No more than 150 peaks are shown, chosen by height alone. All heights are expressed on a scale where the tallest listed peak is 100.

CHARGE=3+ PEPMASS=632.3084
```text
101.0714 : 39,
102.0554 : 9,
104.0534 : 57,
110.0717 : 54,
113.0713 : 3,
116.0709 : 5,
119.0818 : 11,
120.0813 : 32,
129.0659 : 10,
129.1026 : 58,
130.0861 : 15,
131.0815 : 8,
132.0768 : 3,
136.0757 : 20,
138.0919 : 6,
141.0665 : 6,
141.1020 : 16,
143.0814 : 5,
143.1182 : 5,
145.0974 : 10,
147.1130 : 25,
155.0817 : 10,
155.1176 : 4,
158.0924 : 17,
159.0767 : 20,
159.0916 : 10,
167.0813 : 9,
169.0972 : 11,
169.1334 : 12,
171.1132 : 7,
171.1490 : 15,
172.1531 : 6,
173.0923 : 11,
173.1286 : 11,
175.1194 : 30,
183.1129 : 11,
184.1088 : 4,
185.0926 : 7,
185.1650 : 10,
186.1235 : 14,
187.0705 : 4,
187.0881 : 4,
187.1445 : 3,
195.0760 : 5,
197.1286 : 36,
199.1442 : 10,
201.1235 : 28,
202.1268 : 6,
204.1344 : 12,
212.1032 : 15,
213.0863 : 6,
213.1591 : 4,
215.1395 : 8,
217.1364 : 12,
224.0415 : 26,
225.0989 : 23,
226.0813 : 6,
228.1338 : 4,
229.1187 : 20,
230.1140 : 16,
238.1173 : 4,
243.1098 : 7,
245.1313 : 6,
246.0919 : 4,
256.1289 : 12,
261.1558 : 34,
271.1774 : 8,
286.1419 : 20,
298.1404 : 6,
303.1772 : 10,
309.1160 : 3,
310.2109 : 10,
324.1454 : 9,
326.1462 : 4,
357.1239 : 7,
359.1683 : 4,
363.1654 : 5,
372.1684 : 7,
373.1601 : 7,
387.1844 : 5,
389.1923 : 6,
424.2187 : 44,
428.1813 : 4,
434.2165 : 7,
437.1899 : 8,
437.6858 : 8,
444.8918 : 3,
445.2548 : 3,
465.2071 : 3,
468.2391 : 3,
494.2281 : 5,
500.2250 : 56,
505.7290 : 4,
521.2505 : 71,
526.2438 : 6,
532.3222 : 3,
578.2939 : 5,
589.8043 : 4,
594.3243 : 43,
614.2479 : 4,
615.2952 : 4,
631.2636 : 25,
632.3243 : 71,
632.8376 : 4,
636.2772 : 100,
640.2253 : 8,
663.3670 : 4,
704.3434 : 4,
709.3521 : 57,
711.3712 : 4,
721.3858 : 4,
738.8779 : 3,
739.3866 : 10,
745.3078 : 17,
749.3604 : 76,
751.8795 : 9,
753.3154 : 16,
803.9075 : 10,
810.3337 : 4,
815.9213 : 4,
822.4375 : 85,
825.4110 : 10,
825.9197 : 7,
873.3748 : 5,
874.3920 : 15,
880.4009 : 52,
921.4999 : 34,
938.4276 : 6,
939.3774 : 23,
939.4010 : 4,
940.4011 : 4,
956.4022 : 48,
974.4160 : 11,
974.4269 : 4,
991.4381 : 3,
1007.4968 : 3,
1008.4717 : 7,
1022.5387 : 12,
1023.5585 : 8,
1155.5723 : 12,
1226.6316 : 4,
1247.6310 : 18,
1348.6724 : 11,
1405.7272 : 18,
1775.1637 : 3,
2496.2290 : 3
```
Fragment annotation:
ion	m/z
y1	147.11
y2	204.13
y3	261.16
y3(2+)	131.08
y4	424.22
y6	594.32
y7	709.35
y8	822.44
y9	921.50
b2	225.10
b3	372.17
b4	500.23
b6	745.31
b6(2+)	373.16
b7	873.37
b7(2+)	437.19
b8	974.42
y1-H2O	129.10
y1-NH3	130.09
y2-H2O	186.12
y12-NH3	1247.63
b7-H2O(2+)	428.18
b8-H2O	956.40
LDG internal	286.14
SFQ internal	363.17
Q immonium	101.07
M immonium	104.05
H immonium	110.07
F immonium	120.08
Y immonium	136.08
Top hit: HSFQMNQTVLDGLYGGK
Probability correct: 99%
Close rivals: none close
Backbone bonds with an ion: 13 of 16
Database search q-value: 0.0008
Taxon: Bacillus subtilis
Observed mass: 1893.903 Da

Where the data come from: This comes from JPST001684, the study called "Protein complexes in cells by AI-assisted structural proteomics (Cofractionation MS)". The sample material stems from Bacillus subtilis subsp. subtilis str. 168. Sample conditions: strain: 168. The digest was prepared with trypsin. Mass spectrometer: Q Exactive.